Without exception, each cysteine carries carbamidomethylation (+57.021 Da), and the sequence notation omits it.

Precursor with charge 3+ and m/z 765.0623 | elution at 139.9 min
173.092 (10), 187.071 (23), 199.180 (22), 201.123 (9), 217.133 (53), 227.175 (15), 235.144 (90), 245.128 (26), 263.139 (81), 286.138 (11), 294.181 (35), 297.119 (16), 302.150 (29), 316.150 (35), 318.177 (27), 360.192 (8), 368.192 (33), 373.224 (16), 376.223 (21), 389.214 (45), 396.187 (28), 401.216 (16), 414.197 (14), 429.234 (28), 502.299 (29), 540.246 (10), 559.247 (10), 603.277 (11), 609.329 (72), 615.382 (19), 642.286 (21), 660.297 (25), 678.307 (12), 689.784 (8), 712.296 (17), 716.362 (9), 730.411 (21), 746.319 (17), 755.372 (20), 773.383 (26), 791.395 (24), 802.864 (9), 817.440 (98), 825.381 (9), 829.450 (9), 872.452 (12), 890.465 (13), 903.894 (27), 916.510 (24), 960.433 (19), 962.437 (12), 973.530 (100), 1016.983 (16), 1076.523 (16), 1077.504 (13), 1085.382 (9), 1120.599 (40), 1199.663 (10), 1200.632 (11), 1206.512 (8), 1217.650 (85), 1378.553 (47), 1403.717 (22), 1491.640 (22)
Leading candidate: EAGGVYTLVGEPFGVSDIIAGNK
Probability correct: 0.99
Formula: C103H161N25O34 | Share of listed intensity explained: 74% | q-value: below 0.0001 | Protein match: Fructose-1,6-bisphosphatase/inositol-1-monophosphatase (suhB, O67791) | Residues: 224-246 | Protein's organism: Aquifex aeolicus | Precursor neutral mass: 2292.165 Da
Labelled peaks: a2 at 173.09, internal GE at 187.07, internal II-CO at 199.18, internal PF-CO at 217.13, internal II at 227.18, internal VY-CO at 235.14, internal PF at 245.13, internal VY at 263.14, internal VGE at 286.14, b4-H2O at 297.12, internal PFG at 302.15, internal SDI at 316.15, y3 at 318.18, y4 at 389.21, b5-H2O at 396.19, internal PFGV at 401.22, b5 at 414.20, internal SDII at 429.23, y5 at 502.30, b6-H2O at 559.25, internal PFGVSD at 603.28, y12++ at 609.33, y6 at 615.38, b7-H2O at 660.30, b7 at 678.31, y7 at 730.41, b8-H2O at 773.38, b8 at 791.40, y8 at 817.44, b9-H2O at 872.45, b9 at 890.47, y9 at 916.51, y10 at 973.53, b11 at 1076.52, y11 at 1120.60, y12-NH3 at 1200.63, y12 at 1217.65, y14 at 1403.72

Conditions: The sample was prepared from Aquifex aeolicus. The proteins were cleaved with trypsin. Instrument: Q Exactive (fragmentation by HCD).